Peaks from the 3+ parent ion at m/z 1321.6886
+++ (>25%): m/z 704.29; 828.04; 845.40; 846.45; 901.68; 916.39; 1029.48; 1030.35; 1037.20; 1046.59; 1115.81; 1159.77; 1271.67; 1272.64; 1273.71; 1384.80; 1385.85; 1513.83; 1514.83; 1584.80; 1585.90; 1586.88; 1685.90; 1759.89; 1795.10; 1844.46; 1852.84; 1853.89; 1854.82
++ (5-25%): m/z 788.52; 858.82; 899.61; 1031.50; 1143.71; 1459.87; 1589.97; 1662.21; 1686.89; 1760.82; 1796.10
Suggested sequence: GNYAERVGAGAPVYLAAVLEYLTAEILELAGNAARDNK - 90%
Modifications: none; Calculated monoisotopic mass: 3962.0538 Da; Cleavages seen: 11 of 37; Neutral mass: 3962.044 Da; Residues the ladder does not order: G1-A16, A17-V18, L19-L22, L27-E28, N32-K38
Labelled peaks: {"788.52": "y7", "845.40": "y8", "916.39": "y9", "1029.48": "y10", "1030.35": "y10+i", "1271.67": "y12", "1384.80": "y13", "1385.85": "y13+i", "1513.83": "y14", "1584.80": "y15", "1585.90": "y15+i", "1589.97": "b16", "1685.90": "y16", "1686.89": "y16+i", "1759.89": "b18", "1760.82": "b18+i"}

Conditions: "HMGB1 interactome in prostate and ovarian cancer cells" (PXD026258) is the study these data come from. Sample origin: Homo sapiens. Conditions of this sample: material: cancer cells. Proteolysis: trypsin. Setup: LTQ Orbitrap Velos, CID. MS2 resolution: low (0.5 m/z tolerance).